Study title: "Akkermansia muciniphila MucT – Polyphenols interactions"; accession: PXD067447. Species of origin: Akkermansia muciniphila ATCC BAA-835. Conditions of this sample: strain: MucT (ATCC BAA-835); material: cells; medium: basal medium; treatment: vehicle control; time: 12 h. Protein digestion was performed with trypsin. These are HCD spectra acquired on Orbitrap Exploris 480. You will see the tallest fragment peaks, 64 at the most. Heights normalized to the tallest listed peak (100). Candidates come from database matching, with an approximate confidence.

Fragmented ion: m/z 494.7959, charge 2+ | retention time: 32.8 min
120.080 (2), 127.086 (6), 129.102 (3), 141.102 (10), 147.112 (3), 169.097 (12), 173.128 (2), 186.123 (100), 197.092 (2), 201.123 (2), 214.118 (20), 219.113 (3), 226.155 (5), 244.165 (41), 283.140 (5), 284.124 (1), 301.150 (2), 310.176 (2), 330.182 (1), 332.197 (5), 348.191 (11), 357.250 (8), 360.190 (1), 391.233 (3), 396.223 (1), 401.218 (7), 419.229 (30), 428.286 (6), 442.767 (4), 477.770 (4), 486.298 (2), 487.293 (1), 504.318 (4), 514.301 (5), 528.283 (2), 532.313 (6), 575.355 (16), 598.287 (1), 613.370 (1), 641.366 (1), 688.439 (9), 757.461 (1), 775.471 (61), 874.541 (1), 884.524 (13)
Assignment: NVSIFALPK (99%)
Theoretical neutral mass: 987.5753 Da | Precursor mass error: +2.0 ppm | Share of listed intensity explained: 80% | Bonds covered: 8 of 8 | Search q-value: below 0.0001 | Protein: beta-galactosidase (Amuc_0824, B2UQC2) | Location: 250-258
What each peak is:
- F immonium, 120.080
- y1-18, 129.102
- y1, 147.112
- internal SI-28, 173.128
- a2, 186.123
- b2-17, 197.092
- internal SI, 201.123
- b2, 214.118
- internal FA, 219.113
- y2-18, 226.155
- y2, 244.165
- b3-18, 283.140
- b3-17, 284.124
- b3, 301.150
- internal SIF-18, 330.182
- internal IFA, 332.197
- internal SIF, 348.191
- y3, 357.250
- b4-18, 396.223
- internal SIFA, 419.229
- y4, 428.286
- y5, 575.355
- y6, 688.439
- y7-18, 757.461
- y7, 775.471
- y8, 874.541